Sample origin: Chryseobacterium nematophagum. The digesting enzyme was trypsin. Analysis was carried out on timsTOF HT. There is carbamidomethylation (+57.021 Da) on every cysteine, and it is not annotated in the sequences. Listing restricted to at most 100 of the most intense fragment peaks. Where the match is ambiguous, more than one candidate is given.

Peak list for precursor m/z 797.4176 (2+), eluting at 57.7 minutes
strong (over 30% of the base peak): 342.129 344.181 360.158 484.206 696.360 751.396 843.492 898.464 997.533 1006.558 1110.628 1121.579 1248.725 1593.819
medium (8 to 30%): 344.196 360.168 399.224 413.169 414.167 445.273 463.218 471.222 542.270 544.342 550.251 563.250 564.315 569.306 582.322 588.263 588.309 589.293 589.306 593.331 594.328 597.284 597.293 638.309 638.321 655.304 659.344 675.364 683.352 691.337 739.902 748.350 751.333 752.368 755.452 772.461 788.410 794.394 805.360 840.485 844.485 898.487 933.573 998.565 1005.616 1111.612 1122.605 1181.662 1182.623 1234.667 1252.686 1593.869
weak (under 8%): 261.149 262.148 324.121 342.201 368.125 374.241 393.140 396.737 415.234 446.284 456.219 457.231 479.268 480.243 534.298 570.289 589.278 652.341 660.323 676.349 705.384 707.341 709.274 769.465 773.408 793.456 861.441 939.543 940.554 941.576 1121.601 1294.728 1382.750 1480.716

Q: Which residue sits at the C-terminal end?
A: Lysine (K).

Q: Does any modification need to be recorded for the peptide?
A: Modifications to report: none.

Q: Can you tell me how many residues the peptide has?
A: Peptide length = 14 residues.

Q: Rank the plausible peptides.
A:
1. IDMLDYADLVALNK	99%

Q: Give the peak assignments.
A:
mz,ion
374.241,y3
445.273,y4
544.342,y5
772.461,y7
843.492,y8
1006.558,y9
1121.579,y10
1234.667,y11
683.352,y12++
1480.716,y13
360.158,b3
588.263,b5
751.333,b6
788.410,p-H2O++
1593.819,p

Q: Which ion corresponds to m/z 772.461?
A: Ion y7 is the peak at m/z 772.461: the last 7 residues (DLVALNK), charge 1+.